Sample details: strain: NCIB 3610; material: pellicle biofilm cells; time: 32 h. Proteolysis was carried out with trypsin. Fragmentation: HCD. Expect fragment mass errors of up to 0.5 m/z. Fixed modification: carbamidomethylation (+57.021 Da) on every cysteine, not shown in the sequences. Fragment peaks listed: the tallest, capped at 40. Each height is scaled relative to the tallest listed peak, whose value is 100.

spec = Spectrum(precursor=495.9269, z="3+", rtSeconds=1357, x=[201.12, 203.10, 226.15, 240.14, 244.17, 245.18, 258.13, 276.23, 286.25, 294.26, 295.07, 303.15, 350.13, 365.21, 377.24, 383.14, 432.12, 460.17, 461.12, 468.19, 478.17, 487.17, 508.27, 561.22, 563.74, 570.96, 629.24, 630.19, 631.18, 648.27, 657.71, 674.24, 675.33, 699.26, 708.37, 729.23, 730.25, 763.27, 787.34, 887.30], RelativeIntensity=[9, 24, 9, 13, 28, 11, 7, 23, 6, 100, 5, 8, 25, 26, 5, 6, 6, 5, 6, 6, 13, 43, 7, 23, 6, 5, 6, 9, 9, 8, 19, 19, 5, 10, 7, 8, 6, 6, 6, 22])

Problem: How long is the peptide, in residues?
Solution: The peptide has 12 residues.

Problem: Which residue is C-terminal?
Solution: Arginine [R].

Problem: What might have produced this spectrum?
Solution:
1. NKEAQQLIEEQR: confident

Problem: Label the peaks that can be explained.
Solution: b2-NH3 at 226.15 | y2 at 303.15 | b6^2 at 350.13 | y3 at 432.12 | y4 at 561.22 | y5 at 674.24 | y5 iso1 at 675.33 | b6 at 699.26 | y6 at 787.34

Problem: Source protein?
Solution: ATP synthase subunit b (atpF, P37814), residues 61 to 72.

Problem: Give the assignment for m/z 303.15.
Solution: m/z 303.15 is identified as y2, representing the last 2 residues (QR), charge 1+.

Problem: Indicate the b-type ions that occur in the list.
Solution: b6.

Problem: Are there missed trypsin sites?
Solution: 1, after K2.